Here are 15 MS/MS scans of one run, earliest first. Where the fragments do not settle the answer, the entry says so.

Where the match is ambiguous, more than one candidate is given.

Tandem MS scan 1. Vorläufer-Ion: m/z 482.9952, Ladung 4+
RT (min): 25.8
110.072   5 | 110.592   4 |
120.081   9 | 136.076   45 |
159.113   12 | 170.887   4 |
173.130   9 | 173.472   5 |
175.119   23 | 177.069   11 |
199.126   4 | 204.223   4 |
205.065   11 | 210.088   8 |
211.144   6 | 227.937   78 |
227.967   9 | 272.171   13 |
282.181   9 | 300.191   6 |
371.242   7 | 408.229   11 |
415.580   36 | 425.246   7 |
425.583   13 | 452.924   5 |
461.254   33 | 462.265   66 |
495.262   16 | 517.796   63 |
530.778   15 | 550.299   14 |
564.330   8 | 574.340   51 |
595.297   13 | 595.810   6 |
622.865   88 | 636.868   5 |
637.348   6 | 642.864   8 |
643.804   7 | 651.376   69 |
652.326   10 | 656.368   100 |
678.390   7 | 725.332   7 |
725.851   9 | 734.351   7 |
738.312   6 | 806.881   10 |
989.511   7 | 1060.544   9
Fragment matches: none made
Peptide matches: unknown

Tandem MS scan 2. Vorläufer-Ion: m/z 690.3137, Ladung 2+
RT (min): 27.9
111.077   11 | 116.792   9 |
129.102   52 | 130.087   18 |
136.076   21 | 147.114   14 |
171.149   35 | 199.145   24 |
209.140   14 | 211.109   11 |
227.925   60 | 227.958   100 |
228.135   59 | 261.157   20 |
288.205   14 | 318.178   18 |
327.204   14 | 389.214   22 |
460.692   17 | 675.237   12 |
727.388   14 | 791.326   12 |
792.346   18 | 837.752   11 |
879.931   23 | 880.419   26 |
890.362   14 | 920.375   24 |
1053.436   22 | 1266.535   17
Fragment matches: y1-H2O 129.102, y1-NH3 130.087, imm. Y 136.076, y1 147.114, b2-NH3 211.109, b2 228.135, y2 261.157, y3 318.178, b3 327.204, y4 389.214, y8 890.362, b7 920.375, y9 1053.436, y11 1266.535
Peptide matches:
1. INVYYNEAAGNK with an aluminium ion in place of three protons (+23.958 Da); the site is not settled 0.90

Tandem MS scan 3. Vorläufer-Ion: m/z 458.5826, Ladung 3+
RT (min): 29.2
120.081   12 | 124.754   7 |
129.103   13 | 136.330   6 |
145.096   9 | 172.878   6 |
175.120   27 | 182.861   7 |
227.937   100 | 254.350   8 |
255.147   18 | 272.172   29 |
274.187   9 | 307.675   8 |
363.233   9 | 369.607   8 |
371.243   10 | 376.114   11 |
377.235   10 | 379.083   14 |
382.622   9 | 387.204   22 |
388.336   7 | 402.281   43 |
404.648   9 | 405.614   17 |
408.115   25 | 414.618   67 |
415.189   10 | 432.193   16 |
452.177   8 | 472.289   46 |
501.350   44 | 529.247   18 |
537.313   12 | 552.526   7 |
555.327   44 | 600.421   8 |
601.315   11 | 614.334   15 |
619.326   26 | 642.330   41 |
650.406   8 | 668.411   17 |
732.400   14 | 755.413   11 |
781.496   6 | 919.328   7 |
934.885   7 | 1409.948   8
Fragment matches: y1 175.120, y2-NH3 255.147, y2 272.172, y3 371.243, b3 432.193, y4 472.289, b4 529.247, y5-CH4SO 555.327, y5-H2O 601.315, a5 614.334, y5 619.326, b5 642.330, y6-CH4SO 668.411, b6 755.413, y7-CH4SO 781.496
Peptide matches:
1. KC[Carbamidomethyl]E[Methyl]PIIM[Oxidation]TVPR 0.85
2. something else 0.15

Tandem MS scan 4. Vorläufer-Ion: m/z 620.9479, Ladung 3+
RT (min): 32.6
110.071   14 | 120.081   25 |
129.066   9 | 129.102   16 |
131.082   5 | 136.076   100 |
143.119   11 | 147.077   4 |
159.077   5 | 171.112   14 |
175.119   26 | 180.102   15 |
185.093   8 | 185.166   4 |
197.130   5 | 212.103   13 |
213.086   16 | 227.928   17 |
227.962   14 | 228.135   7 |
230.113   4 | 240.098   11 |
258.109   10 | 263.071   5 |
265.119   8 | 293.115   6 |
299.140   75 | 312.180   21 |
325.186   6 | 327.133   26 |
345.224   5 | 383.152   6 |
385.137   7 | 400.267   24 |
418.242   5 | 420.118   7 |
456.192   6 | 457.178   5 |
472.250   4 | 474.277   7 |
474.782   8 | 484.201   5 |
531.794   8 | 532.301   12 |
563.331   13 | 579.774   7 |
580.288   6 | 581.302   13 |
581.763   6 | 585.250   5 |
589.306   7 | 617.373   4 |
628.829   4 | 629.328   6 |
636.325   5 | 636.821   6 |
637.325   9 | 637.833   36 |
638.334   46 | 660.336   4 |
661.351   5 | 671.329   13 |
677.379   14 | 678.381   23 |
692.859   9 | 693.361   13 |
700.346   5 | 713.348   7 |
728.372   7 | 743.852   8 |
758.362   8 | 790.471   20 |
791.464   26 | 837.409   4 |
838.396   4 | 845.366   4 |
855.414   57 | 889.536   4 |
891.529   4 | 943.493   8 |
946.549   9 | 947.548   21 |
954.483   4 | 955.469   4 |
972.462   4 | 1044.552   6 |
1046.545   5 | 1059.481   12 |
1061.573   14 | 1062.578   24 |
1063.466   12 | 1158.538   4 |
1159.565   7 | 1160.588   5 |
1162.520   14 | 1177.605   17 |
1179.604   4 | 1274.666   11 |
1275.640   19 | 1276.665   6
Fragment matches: imm. F 120.081, y1-H2O 129.102, y2++ 131.082, b2 159.077, y8++ 472.250, y10++ 580.288, y5 617.373, y8 943.493, y9 1044.552, y10 1159.565
Peptide matches:
1. GTFC[Carbamidomethyl]SFDTPNDSIRNK with an M+2 precursor 0.35
2. something else 0.65

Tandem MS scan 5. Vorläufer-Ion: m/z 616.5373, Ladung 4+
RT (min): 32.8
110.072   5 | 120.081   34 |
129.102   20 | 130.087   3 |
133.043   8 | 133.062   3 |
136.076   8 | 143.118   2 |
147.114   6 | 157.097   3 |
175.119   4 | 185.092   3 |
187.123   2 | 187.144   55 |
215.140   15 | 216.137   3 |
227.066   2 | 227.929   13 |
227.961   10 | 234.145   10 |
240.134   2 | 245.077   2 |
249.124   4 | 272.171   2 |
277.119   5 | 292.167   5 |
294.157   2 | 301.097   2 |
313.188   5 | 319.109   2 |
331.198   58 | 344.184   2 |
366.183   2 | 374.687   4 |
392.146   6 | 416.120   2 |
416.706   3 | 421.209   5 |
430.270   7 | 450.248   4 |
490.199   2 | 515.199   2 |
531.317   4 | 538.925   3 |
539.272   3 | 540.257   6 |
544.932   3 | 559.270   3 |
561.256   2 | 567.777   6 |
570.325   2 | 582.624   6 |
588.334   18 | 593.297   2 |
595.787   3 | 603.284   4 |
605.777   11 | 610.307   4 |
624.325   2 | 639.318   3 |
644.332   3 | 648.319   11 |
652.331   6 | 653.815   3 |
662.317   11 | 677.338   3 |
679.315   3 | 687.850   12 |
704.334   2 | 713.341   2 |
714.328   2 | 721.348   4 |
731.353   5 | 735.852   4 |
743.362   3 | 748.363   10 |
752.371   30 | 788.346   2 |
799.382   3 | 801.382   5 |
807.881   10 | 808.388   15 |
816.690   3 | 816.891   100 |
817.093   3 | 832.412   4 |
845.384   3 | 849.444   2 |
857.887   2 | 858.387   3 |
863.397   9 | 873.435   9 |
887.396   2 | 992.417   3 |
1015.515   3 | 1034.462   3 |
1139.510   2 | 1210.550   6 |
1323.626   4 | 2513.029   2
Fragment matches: imm. F 120.081, y1-H2O 129.102, y1-NH3 130.087, imm. C(cam) 133.043, imm. Y 136.076, y1 147.114, y3-H2O++ 157.097, y2-H2O 216.137, y2 234.145, b2 292.167, int C[Carbamidomethyl]GT-H2O 301.097, y3-H2O 313.188, int C[Carbamidomethyl]GT 319.109, y3 331.198, y7++ 374.687, int FED 392.146, b7-NH3++ 416.706, b3 421.209, y4 430.270, int KDDM 490.199, y5 531.317, b9++ 540.257, y10-H2O++ 561.256, y6-H2O 570.325, y6 588.334, b5 593.297, b10++ 605.777, b11-NH3++ 653.815, b11++ 662.317, b6-NH3 704.334, b6 721.348, y7-NH3 731.353, b12++ 735.852, y7 748.363, b7-NH3 832.412, y8-H2O 845.384, b7 849.444, b14++ 857.887, b14++ isotope 858.387, y8 863.397, y9 992.417, y10 1139.510, b10 1210.550, b11 1323.626
Peptide matches:
1. YKETAQKDDMIFEDC[Carbamidomethyl]GTVPSK with an M+1 precursor 0.99

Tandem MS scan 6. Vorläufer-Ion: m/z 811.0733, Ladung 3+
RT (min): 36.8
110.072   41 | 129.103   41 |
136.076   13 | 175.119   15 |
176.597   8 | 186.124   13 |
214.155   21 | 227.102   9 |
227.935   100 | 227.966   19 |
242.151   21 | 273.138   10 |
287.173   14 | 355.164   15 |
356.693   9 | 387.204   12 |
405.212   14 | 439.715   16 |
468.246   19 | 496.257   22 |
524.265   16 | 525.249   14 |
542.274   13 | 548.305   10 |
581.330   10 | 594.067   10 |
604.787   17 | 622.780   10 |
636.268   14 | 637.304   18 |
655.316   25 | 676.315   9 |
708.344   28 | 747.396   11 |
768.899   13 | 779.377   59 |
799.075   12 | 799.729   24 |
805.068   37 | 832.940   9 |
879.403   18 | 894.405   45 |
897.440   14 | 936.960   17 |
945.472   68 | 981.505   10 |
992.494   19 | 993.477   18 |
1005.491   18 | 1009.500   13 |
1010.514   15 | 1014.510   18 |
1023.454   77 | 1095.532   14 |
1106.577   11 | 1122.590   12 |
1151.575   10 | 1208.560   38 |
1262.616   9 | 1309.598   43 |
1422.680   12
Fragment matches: imm. H 110.072, imm. Y 136.076, y1 175.119, int GK 186.124, a2 214.155, int PE 227.102, b2 242.151, int TGK 287.173, int PEQ 355.164, b7-H2O++ 439.715, int PEQL 468.246, b8-H2O++ 496.257, b4-H2O 524.265, b4-NH3 525.249, b4 542.274, int PEQLI 581.330, y11++ 604.787, y5 637.304, y12++ 655.316, y6 708.344, y7 779.377, prec-H2O+++ 805.068, b7-NH3 879.403, y8 894.405, y17-NH3++ 936.960, y17++ 945.472, b8-NH3 992.494, b8 1009.500, y9 1023.454, y19++ 1095.532, b9 1122.590, y11 1208.560, y12 1309.598, y13 1422.680
Peptide matches:
1. QLFH[Oxidation]PEQLITGKEDAANNYAR 0.65
2. something else 0.35

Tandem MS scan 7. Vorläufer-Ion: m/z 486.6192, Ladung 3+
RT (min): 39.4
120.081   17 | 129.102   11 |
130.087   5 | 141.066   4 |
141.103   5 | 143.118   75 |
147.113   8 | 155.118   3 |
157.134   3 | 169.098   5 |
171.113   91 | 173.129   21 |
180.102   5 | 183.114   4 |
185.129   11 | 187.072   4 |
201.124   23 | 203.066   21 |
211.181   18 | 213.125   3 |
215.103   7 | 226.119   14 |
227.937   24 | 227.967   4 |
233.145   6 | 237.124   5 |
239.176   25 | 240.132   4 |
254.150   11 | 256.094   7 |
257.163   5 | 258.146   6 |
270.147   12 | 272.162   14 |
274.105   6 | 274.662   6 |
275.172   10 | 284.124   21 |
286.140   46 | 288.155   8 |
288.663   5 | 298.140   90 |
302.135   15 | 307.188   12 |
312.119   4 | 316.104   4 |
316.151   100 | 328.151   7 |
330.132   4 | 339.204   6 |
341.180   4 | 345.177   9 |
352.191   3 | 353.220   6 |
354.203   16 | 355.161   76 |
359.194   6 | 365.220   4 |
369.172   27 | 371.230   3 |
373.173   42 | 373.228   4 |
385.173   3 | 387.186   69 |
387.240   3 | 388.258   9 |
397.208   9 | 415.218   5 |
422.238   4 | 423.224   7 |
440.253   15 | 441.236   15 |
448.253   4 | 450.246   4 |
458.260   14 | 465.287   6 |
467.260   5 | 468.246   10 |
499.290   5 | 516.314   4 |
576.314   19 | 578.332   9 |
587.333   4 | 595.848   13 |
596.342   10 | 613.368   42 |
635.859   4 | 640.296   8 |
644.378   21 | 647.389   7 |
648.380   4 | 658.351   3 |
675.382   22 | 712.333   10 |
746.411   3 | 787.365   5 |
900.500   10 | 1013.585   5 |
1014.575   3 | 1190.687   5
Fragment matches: y1-H2O 129.102, y1-NH3 130.087, a2 143.118, y1 147.113, b2 171.113, int GLT[Dehydrated] 254.150, y2-H2O 257.163, y2-NH3 258.146, y2 275.172, y5++ 307.188, int PQI 339.204, b4 365.220, y3-NH3 371.230, y3 388.258, b5 422.238, int PPGLT[Dehydrated] 448.253, int PQIQ 467.260, y4-NH3 499.290, y4 516.314, int PPGLT[Dehydrated]Q 576.314, int PGLT[Dehydrated]QV 578.332, y11-NH3++ 587.333, y11++ 595.848, y5-NH3 596.342, y5 613.368, y12-NH3++ 635.859, y12++ 644.378, b8 746.411, y11 1190.687
Peptide matches:
1. VAPPGLT[Dehydrated]QVPQIQK 0.85
2. something else 0.15

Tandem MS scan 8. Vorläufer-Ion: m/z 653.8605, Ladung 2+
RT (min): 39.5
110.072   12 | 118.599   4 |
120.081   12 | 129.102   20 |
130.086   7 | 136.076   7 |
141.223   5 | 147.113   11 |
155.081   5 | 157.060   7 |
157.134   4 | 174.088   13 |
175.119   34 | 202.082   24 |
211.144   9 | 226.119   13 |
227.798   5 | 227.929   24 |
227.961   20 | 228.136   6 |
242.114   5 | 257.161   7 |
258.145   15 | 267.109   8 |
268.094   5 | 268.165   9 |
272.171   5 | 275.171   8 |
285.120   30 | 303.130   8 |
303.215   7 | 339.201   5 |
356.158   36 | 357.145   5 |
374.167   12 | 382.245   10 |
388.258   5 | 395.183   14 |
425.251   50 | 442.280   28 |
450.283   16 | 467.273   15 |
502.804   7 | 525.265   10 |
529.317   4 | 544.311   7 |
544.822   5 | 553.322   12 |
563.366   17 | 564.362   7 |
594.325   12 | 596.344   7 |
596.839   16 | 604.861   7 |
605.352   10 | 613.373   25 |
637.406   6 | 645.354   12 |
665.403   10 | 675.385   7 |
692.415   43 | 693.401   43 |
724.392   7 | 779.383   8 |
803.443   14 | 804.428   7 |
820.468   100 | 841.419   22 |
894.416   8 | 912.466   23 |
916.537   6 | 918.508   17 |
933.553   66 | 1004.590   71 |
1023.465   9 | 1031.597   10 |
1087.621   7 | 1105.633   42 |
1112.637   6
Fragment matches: imm. F 120.081, a2 174.088, y1 175.119, b2 202.082, b3-H2O 285.120, b3 303.130, y2 303.215, b4-H2O 356.158, b4-NH3 357.145, b4 374.167, y3 450.283, y9++ 553.322, y4 563.366, y10++ 596.839, y5-NH3 675.385, y5 692.415, y6-NH3 803.443, y6 820.468, y7 933.553, y8 1004.590, y9-H2O 1087.621, y9 1105.633
Peptide matches:
1. NSTAIQELFKR 0.99

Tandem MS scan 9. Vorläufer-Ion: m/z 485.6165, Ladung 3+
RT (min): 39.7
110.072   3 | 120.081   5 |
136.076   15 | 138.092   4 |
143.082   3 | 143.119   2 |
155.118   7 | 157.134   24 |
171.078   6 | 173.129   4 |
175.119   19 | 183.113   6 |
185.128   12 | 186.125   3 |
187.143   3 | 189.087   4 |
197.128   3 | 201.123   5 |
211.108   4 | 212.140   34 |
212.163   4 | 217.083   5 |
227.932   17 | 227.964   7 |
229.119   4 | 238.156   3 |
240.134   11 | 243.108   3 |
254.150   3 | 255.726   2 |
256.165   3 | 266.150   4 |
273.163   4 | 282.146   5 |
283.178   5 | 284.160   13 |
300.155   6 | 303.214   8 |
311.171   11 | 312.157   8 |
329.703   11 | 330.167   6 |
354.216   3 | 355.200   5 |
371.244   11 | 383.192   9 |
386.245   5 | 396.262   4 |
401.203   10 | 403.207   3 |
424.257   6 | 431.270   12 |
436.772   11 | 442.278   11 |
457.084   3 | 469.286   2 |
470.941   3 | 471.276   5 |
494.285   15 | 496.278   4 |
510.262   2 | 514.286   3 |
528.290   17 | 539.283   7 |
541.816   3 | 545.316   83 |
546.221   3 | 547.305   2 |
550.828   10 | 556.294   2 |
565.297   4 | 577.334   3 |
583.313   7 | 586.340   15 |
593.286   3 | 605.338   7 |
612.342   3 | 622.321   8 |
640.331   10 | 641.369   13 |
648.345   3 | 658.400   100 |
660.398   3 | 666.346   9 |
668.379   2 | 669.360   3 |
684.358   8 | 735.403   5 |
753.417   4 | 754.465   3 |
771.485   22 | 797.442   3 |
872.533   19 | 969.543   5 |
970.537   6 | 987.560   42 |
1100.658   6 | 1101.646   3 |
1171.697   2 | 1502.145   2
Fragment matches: a2 143.082, int IA-CO 157.134, b2 171.078, int SI-CO 173.129, y1 175.119, int SI-H2O 183.113, int IA 185.128, int DT-CO 189.087, int SI 201.123, int DT 217.083, int ID 229.119, int NQ 243.108, a3 256.165, b3-H2O 266.150, y4++ 273.163, b3 284.160, int AID 300.155, y2 303.214, int IDT-H2O 312.157, y5++ 329.703, int IDT 330.167, b4 355.200, y6++ 386.245, int AIDT 401.203, y3 431.270, y7++ 436.772, y8++ 494.285, y4-NH3 528.290, y9-H2O++ 541.816, y4 545.316, y9++ 550.828, b6-H2O 565.297, y10-H2O++ 577.334, b6 583.313, y10++ 586.340, y5-NH3 641.369, y5 658.400, b7-H2O 666.346, b7 684.358, y6-NH3 754.465, y6 771.485, b8 797.442, y7 872.533, y8-H2O 969.543, y8-NH3 970.537, y8 987.560, y9 1100.658, y10 1171.697
Peptide matches:
1. T[Dehydrated]SIAIDTIINQKR 0.55
2. TS[Dehydrated]IAIDTIINQKR 0.30
3. something else 0.15
Localization is not certain.

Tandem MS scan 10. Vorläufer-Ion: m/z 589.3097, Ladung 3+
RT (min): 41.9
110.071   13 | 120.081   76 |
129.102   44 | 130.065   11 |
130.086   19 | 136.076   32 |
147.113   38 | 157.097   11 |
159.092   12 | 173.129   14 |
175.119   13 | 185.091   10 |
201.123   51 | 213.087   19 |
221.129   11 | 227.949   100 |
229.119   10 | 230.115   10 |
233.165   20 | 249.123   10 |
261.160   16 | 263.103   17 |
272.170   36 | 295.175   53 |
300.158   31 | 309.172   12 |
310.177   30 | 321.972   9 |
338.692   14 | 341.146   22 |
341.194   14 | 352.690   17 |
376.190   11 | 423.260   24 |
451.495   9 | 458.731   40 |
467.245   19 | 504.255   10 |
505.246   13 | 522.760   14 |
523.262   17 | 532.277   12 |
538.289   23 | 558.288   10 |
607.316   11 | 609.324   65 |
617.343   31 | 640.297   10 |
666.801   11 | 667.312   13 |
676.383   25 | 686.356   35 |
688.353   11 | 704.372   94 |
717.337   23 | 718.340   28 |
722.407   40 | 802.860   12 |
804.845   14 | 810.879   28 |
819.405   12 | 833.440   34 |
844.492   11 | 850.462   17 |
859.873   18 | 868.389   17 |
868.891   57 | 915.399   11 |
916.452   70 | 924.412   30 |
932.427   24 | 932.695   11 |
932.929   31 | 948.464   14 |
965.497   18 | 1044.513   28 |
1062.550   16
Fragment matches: y1-H2O 129.102, y1-NH3 130.086, imm. Y 136.076, y1 147.113, a2 157.097, int IS-CO 173.129, b2 185.091, int IS 201.123, int PD 213.087, int DL 229.119, int LAD 300.158, b5++ 309.172, y2 310.177, int PDQ 341.146, b3 341.194, b6++ 352.690, y3 423.260, b8++ 458.731, b4 504.255, b9++ 522.760, y9-NH3++ 523.262, y4 538.289, y5 609.324, b5 617.343, int PDQLAD 640.297, a6 676.383, b6-H2O 686.356, b6 704.372, y6 722.407, y7-NH3 833.440, y7 850.462, b8 916.452, y8-NH3 948.464, y8 965.497, b9 1044.513, y9 1062.550
Peptide matches:
1. PSRYISPDQLADLYK 0.99

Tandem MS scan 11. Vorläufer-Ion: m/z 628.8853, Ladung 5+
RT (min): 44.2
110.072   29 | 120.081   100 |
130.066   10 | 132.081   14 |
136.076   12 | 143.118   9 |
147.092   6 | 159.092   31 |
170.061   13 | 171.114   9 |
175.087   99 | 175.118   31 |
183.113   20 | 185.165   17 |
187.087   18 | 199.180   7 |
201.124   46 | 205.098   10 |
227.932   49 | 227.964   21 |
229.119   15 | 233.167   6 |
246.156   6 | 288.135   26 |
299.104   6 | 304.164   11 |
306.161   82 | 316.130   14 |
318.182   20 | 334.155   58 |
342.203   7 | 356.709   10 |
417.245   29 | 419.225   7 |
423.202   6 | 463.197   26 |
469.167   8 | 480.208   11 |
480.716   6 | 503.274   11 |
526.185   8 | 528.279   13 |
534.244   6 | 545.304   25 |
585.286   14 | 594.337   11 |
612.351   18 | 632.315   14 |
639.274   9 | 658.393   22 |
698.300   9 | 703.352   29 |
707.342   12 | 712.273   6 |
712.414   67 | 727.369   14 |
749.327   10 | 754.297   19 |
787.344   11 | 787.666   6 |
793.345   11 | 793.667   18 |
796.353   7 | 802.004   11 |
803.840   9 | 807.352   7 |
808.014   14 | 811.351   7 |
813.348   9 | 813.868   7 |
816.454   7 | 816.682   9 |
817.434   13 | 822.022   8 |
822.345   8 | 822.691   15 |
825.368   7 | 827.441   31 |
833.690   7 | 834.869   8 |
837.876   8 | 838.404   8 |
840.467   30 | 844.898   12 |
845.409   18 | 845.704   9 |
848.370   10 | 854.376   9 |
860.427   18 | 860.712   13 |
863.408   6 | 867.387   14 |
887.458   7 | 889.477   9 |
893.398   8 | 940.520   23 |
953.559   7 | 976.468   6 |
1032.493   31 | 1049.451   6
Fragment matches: imm. H 110.072, imm. F 120.081, imm. Y 136.076, imm. W 159.092, y1 175.118, y2 304.164, a2 306.161, b2 334.155, int EVI 342.203, y3 417.245, int HGID 423.202, b3 463.197, y4-NH3 528.279, y4 545.304, y10++ 585.286, y5 658.393, y21+++ 793.667, y22+++ 822.691, y15++ 844.898, b15++ 854.376, y24+++ 893.398, y9 1032.493
Peptide matches:
1. FWEVISDEHGIDPTGTYHGDSDLQLER plus an aluminium ion in place of three protons (+23.958 Da), site not determined 0.90

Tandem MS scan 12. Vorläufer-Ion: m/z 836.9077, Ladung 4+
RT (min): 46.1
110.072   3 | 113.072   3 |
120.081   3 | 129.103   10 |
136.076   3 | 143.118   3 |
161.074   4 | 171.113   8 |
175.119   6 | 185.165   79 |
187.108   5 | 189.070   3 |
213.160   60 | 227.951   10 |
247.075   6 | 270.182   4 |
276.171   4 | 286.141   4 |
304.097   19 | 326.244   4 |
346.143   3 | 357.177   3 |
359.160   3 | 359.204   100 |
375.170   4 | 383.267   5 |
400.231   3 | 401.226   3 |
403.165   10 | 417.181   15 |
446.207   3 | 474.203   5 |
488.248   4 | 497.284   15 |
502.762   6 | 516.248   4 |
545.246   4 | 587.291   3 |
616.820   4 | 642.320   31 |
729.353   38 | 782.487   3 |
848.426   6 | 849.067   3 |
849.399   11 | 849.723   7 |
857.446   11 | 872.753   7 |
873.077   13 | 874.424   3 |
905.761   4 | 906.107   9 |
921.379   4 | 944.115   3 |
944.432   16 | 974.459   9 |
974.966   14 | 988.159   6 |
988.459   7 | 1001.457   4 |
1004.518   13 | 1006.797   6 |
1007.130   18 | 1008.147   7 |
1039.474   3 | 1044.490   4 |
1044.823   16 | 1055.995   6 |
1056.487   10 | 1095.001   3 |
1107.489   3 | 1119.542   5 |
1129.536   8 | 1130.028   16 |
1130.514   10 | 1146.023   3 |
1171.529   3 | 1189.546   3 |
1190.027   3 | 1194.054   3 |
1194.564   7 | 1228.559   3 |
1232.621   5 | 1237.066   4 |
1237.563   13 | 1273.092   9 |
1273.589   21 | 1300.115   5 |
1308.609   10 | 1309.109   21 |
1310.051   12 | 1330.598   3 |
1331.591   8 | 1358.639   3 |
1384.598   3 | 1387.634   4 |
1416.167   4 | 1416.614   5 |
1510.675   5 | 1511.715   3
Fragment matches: imm. H 110.072, imm. F 120.081, imm. Y 136.076, int IG-CO 143.118, int GM-CO 161.074, int IG 171.113, y1 175.119, a2 185.165, int GM 189.070, b2 213.160, int MD 247.075, int VIG 270.182, int FK 276.171, int DVA 286.141, int GMD 304.097, b3 326.244, int MDV 346.143, int DVAA 357.177, y3 359.204, b4 383.267, int GMDV 403.165, int IGMD 417.181, y9++ 502.762, y11++ 616.820, y6 642.320, y7 729.353, y15++ 848.426, y22+++ 849.067, y22+++ isotope 849.399, y8 857.446, y23+++ 872.753, y24+++ 905.761, y25+++ 944.115, y17++ 974.459, y17++ isotope 974.966, y9 1004.518, y27+++ 1006.797, y27+++ isotope 1007.130, y28+++ 1044.490, y28+++ isotope 1044.823, y18++ 1055.995, b19++ 1056.487, y10 1119.542, y19++ 1129.536, y19++ isotope 1130.028, y20++ 1194.054, y20++ isotope 1194.564, y21-H2O++ 1228.559, y11 1232.621, y21++ 1237.563, y22++ 1273.092, y22++ isotope 1273.589, y23-NH3++ 1300.115, y23++ 1308.609, y23++ isotope 1309.109
Peptide matches:
1. IVIGMDVAASEFYHDGKYDLDFKSPADPSR with an M+1 precursor 0.99

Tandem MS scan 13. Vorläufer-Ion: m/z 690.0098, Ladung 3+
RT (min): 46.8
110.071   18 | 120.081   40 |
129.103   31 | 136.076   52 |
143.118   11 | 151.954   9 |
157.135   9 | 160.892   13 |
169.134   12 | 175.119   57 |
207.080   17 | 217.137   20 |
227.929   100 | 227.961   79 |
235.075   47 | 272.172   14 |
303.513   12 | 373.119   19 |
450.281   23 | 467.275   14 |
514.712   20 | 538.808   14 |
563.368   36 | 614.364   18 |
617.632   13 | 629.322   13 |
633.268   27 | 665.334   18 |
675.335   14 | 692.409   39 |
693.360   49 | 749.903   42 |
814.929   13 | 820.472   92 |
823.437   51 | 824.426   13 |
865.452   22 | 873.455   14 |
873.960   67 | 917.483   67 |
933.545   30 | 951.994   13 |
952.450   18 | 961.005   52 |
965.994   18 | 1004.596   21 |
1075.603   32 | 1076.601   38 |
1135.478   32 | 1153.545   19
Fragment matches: none made
Peptide matches: unknown

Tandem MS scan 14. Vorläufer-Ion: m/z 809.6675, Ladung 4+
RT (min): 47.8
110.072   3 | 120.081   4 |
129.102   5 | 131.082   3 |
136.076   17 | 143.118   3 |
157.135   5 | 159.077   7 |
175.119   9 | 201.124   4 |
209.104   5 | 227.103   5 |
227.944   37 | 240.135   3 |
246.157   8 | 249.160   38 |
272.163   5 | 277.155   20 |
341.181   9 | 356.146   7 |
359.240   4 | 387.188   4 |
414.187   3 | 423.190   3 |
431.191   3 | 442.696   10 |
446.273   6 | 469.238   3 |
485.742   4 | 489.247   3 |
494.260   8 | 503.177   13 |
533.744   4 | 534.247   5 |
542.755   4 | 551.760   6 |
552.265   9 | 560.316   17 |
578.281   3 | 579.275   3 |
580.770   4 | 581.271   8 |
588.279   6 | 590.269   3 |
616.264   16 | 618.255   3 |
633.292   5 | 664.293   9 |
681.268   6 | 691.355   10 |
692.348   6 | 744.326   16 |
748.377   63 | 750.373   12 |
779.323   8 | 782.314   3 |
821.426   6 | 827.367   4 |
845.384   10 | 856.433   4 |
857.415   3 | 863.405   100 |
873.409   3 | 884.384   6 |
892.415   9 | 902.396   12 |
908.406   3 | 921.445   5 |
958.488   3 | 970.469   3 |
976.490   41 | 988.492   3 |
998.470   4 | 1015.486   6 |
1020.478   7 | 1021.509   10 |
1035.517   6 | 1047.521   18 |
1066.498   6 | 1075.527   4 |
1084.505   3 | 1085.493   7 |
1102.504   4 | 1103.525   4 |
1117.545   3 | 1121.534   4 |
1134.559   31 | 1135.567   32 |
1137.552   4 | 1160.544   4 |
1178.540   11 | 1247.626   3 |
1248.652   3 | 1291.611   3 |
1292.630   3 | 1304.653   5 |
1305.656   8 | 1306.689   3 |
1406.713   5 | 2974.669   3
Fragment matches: none made
Peptide matches: no confident match

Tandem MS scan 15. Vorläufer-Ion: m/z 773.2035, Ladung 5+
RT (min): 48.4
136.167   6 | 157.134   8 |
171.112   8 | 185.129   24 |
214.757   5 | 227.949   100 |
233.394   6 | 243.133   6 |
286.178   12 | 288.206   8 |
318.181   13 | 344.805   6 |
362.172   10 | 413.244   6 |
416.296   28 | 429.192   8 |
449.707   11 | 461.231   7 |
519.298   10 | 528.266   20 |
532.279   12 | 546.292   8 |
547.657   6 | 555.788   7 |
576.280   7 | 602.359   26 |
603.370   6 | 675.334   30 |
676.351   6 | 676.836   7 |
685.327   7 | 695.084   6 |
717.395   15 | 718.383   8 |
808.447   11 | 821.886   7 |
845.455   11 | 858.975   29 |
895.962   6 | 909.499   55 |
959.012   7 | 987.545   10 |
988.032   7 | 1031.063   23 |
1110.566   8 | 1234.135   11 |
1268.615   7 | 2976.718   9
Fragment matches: a2 157.134, b2 185.129, b3 286.178, int PTY 362.172, y3 416.296, y5 602.359, y6 717.395, y14++ 808.447, y15++ 858.975, y16++ 909.499, y18++ 987.545, y19++ 1031.063, y23++ 1234.135
Peptide matches:
1. LATPTYGDLNHLVSATM[Oxidation]SGVTTSLRFPGQLN[Deamidated]ADLRK 0.90

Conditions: Species listed for the study: Mus musculus and Heterocephalus glaber. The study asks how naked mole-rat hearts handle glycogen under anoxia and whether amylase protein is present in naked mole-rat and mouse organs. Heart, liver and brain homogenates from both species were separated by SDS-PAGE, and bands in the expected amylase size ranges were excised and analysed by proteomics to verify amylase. Tissue homogenized in RIPA, SDS-PAGE, gel bands (22-65 kDa) excised, reduced, alkylated, trypsin digested, StageTip cleanup; nanoLC C18 on Orbitrap Exploris 480 with FAIMS (-40/-60 V), DDA top 12. Sample conditions: extract: in-gel tryptic digest. Protein cleavage by trypsin. Fragmentation by HCD; spectra measured on Orbitrap Exploris 480.